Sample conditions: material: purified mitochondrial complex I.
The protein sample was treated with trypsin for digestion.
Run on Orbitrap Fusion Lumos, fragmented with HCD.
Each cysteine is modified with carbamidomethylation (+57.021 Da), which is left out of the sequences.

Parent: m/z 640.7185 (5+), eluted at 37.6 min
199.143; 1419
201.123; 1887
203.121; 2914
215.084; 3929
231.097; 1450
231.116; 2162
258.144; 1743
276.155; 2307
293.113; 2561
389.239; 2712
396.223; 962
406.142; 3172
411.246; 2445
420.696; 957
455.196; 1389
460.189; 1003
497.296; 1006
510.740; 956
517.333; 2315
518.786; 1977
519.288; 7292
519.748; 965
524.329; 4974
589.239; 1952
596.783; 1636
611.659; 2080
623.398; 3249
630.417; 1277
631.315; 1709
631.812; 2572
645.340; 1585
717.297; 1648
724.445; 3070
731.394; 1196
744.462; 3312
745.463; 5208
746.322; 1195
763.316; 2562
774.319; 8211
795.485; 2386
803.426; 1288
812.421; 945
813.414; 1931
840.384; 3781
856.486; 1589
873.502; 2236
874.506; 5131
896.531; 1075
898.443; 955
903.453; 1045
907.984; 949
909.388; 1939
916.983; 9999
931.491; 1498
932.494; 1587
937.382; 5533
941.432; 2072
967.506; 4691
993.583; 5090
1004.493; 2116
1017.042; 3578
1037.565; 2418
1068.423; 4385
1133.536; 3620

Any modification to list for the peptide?
No.

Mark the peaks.
199.14 = internal VV, 201.12 = internal VT, 203.12 = internal MV-CO, 231.12 = internal MV, 389.24 = y(7)-H2O++, 411.25 = y(3), 497.30 = y(9)++, 524.33 = y(4), 589.24 = b(5), 611.66 = y(16)+++, 623.40 = y(5), 645.34 = y(17)+++, 717.30 = b(6), 724.45 = y(6), 746.32 = a(7), 774.32 = b(7), 795.49 = y(7), 896.53 = y(8), 907.98 = y(16)-H2O++, 909.39 = a(8), 916.98 = y(16)++, 937.38 = b(8), 967.51 = y(17)++, 993.58 = y(9), 1017.04 = y(18)++, 1068.42 = b(9)

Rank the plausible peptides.
MRDGEQGYMVVTPLERNDDPTATVLVHR, high